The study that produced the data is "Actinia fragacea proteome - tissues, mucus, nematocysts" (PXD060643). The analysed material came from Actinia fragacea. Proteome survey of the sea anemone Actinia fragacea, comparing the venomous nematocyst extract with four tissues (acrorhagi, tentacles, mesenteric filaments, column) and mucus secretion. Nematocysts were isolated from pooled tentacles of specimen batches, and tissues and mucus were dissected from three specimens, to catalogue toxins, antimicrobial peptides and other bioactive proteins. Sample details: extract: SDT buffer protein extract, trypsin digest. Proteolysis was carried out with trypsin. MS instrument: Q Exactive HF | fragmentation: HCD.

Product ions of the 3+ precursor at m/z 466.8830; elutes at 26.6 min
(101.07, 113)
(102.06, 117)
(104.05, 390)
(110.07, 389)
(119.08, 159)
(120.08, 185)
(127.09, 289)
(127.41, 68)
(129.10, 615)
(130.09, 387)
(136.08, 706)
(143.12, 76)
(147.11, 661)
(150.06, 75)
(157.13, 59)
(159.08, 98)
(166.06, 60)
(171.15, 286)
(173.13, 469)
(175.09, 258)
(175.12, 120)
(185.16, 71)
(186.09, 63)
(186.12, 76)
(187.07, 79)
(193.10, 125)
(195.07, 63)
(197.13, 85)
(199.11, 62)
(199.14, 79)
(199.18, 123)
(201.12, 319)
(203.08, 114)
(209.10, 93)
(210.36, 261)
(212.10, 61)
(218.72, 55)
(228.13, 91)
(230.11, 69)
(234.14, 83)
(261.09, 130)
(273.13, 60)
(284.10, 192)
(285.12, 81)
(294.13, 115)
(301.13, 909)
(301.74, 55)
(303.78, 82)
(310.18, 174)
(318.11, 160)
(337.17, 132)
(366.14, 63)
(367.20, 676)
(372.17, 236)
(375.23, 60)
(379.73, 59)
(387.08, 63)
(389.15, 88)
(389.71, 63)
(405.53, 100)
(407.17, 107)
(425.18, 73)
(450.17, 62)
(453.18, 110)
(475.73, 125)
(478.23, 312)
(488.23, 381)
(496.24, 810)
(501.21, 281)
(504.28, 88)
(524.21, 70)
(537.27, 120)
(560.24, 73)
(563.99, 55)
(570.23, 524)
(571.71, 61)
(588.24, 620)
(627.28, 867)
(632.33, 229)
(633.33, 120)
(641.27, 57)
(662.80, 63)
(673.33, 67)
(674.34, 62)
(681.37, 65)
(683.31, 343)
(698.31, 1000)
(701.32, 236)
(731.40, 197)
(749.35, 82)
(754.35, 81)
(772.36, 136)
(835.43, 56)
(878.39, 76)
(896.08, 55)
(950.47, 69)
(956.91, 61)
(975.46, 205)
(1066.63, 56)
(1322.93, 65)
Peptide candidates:
1. YHAESIAMEGYK - almost certain, 99%
Mods: none
Formula: C62H91N15O20S
Share of listed intensity explained: 65%
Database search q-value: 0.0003
Protein: Cysteine and glycine-rich protein 1-like (LOC116306377, A0A6P8IYN5)
Peptide ends: one end was not made by the enzyme
Order taken from the database: Y1-H2
Peaks accounted for: 147.11 is y1, 310.18 is y2, 367.20 is y3, 496.24 is y4, 627.28 is y5, 698.31 is y6, 301.13 is b2, 372.17 is b3, 501.21 is b4, 588.24 is b5, 701.32 is b6, 772.36 is b7, 129.10 is y1-H2O, 130.09 is y1-NH3, 478.23 is y4-H2O, 570.23 is b5-H2O, 683.31 is b6-H2O, 754.35 is b7-H2O, 273.13 is a2, 560.24 is a5, 673.33 is a6, 159.08 is internal EG-CO, 173.13 is internal SI-CO, 175.09 is internal AM-CO, 187.07 is internal EG, 201.12 is internal SI, 203.08 is internal AM, 209.10 is internal HA, 261.09 is internal ME, 318.11 is internal MEG, 389.15 is internal AMEG, 425.18 is internal HAES, 102.06 is imm. E, 104.05 is imm. M, 110.07 is imm. H, 136.08 is imm. Y